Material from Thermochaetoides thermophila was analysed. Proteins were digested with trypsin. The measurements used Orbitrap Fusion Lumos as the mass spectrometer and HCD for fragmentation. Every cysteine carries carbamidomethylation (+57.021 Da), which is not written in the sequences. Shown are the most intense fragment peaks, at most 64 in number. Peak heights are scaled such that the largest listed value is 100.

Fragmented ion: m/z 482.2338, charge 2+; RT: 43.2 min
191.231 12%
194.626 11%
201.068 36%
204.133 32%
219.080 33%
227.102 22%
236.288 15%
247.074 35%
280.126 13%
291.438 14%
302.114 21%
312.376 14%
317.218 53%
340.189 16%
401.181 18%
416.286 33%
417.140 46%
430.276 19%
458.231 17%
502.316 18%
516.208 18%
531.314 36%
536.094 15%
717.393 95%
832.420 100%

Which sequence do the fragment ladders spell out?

The precursor has m/z 482.2338 and charge 2+, which gives a neutral mass of 962.453 Da.

The y series is read from the C-terminus and starts from water plus a proton (19.018):
y2 204.133: +185.115 = maybe G + K; order not shown
y3 317.218: +113.085 = L/I
y4 416.286: +99.068 = V
y5 531.314: +115.028 = D
y6 717.393: +186.079 = W
y7 832.420: +115.027 = D
From the final y ion to the whole peptide (MH+): 131.04 = M

Partial sequence: MDWDVL[185.115 Da]. Read L as L or I.

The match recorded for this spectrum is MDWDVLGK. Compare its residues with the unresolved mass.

185.115 = GK (calculated 185.116)
The peptide's calculated mass is 962.453 Da.

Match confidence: very strong
Peak annotations: y2 204.133; a2 219.080; b2 247.074; int DW 302.114; y3 317.218; int WDV 401.181; y4 416.286; int DWD 417.140; int DWDV 516.208; y5 531.314; y6 717.393; y7 832.420